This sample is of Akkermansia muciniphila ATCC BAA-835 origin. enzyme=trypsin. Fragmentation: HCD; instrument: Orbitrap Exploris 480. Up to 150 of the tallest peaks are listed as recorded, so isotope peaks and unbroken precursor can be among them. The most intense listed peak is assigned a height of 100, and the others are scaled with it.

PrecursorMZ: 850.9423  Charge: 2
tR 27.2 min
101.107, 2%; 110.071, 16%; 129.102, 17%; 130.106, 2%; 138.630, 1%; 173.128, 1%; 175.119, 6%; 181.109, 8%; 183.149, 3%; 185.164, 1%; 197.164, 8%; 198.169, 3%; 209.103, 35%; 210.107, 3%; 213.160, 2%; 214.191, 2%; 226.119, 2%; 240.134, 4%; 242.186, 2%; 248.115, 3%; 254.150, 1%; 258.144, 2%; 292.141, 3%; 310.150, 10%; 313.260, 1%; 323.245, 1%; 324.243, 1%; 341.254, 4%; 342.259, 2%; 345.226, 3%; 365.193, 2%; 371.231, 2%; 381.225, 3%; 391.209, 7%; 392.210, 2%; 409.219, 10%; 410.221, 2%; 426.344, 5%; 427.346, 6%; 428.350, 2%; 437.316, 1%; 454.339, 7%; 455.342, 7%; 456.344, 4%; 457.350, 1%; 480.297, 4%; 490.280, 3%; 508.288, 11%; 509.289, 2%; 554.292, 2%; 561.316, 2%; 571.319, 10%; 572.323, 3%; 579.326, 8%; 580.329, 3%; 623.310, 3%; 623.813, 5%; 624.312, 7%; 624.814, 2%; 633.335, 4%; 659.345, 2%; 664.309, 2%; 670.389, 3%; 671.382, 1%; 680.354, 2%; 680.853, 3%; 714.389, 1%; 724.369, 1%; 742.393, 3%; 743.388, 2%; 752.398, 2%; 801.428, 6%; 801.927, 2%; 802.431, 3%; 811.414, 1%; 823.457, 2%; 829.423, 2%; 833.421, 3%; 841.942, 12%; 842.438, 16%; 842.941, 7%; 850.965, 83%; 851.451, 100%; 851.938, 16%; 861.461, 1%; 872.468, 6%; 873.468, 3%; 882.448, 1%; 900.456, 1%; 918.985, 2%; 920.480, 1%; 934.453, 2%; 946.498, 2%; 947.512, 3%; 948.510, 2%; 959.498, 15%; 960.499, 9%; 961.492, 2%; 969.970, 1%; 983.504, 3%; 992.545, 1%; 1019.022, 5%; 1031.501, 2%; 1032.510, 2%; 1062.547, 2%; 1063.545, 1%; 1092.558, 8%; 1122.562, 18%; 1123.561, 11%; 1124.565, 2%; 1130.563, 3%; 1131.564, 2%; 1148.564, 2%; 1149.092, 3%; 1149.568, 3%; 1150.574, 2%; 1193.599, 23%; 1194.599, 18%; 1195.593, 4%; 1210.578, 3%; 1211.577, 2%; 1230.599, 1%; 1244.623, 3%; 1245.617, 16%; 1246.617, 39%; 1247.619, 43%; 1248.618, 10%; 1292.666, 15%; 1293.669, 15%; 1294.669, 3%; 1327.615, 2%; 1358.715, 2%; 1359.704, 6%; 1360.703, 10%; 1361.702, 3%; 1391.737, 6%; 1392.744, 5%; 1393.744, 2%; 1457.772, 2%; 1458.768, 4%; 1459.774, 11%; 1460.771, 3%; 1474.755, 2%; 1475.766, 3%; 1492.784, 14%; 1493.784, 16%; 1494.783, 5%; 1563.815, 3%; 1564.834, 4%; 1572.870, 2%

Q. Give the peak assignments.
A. 209.103 -> b2; 1193.599 -> y11; 1194.599 -> y11 13C; 1122.562 -> y10; 110.071 -> H immonium; 842.438 -> parent-H2O 2+ 13C; 1493.784 -> y14 13C; 1292.666 -> y12; 1293.669 -> y12 13C; 959.498 -> y9; 1492.784 -> y14; 841.942 -> parent-H2O 2+; 1123.561 -> y10 13C; 508.288 -> b5; 409.219 -> b4; 310.150 -> b3; 571.319 -> y5; 960.499 -> y9 13C; 181.109 -> a2; 579.326 -> b6; 391.209 -> b4-H2O; 842.941 -> parent-H2O 2+ 13C2; 175.119 -> y1; 872.468 -> y8; 1391.737 -> y13; 801.428 -> y7; 1392.744 -> y13 13C; 1494.783 -> y14 13C2; 1195.593 -> y11 13C2; 1563.815 -> y15; 1130.563 -> b11; 742.393 -> b7; 572.323 -> y5 13C; 1294.669 -> y12 13C2; 1475.766 -> y14-NH3; 490.280 -> b5-H2O; 873.468 -> y8 13C; 802.431 -> y7 13C; 210.107 -> b2 13C; 381.225 -> a4; 580.329 -> b6 13C; 345.226 -> y3; 670.389 -> y6; 292.141 -> b3-H2O; 410.221 -> b4 13C; 509.289 -> b5 13C; 1131.564 -> b11 13C; 561.316 -> b6-H2O; 829.423 -> b8; 1124.565 -> y10 13C2; 554.292 -> y5-NH3; 1031.501 -> b10; 392.210 -> b4-H2O 13C; 371.231 -> ATVV internal; 1032.510 -> b10 13C; 1393.744 -> y13 13C2; 882.448 -> b9-H2O; 900.456 -> b9; 811.414 -> b8-H2O; 714.389 -> a7

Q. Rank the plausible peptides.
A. HATVVAYSAMVPEAVR (0.99)

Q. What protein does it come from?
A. Transketolase central region (Amuc_0886, B2UQI4), residues 201 to 216.